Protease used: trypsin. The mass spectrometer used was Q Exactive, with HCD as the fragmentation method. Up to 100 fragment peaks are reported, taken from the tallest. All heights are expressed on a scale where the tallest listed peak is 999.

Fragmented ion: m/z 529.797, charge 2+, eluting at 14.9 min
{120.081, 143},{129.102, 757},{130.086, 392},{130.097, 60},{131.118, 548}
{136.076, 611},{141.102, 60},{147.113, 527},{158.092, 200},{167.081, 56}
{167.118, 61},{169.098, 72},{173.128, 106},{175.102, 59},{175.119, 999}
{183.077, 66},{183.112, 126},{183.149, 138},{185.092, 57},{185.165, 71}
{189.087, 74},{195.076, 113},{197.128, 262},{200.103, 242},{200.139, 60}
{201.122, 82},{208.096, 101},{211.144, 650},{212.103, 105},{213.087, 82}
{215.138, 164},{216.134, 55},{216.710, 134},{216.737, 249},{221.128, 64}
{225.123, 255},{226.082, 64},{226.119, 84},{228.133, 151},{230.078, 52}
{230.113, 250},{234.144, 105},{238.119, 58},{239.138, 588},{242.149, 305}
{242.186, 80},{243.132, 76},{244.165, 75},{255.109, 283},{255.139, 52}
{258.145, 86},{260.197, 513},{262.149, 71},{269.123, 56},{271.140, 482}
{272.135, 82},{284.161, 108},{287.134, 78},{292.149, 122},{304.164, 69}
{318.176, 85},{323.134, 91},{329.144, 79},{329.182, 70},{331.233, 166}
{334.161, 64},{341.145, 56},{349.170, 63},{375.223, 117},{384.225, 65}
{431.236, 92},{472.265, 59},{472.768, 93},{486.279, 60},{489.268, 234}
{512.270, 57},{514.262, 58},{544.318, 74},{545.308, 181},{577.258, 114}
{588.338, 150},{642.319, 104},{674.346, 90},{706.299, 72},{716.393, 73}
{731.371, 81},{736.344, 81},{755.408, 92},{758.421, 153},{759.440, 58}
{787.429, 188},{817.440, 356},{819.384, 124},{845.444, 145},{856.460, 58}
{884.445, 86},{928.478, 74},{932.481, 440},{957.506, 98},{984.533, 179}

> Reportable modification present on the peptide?
Negative.

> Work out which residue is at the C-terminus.
Lysine (K)

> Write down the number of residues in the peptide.
Peptide length = 9 residues.

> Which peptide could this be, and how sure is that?
LQTQVNDLK 0.99

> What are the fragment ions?
129.102 y1-H2O; 130.086 y1-NH3; 147.113 y1; 225.123 b2-NH3; 242.149 b2; 242.186 y2-H2O; 260.197 y2; 375.223 y3; 489.268 y4; 588.338 y5; 716.393 y6; 817.440 y7; 928.478 y8-NH3

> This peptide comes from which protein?
Friend virus susceptibility 1 (Q3UT63), residues 102 to 110; it is shared, with other genes numbering 2.